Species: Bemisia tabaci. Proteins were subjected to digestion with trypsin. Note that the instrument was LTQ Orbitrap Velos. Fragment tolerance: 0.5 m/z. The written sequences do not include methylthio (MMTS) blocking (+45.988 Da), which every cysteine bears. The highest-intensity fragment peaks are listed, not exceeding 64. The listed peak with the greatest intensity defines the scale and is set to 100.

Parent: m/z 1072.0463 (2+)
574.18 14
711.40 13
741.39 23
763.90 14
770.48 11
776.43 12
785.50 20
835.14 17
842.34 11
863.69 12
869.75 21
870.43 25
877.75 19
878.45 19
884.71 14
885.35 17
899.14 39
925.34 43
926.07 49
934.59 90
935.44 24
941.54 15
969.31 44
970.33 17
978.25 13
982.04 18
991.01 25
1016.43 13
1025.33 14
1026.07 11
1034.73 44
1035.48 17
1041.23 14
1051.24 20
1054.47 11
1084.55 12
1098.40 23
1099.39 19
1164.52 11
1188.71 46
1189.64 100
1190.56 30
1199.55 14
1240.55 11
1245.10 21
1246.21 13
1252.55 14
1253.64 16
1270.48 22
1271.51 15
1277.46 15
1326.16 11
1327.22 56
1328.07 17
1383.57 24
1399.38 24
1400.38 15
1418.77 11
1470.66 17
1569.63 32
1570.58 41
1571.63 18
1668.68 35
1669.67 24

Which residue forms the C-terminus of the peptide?
G (glycine).

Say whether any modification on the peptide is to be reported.
None.

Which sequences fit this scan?
ERAEAAIEVETAEAVVQAISG
Confidence: almost certain
Other contenders: n/a

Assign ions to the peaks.
ion	m/z
y6	574.18
b7	741.39
a8	842.34
b8	870.43
b17++	899.14
b18++	934.59
b9	969.31
b9 M+1	970.33
b19++	991.01
b20++	1034.73
b10	1098.40
b10 M+1	1099.39
b11	1199.55
b12-H2O	1252.55
b12	1270.48
b12 M+1	1271.51
b14	1470.66
b15	1569.63
b16	1668.68
b16 M+1	1669.67

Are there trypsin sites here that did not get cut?
It contains 1, located after R2.

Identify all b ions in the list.
b7, b8, b9, b10, b11, b12, b14, b15, b16, b17, b18, b19 and b20.

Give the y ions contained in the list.
y6.

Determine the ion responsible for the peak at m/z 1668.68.
m/z 1668.68 = b16; the first 16 residues (ERAEAAIEVETAEAVV), charge 1+.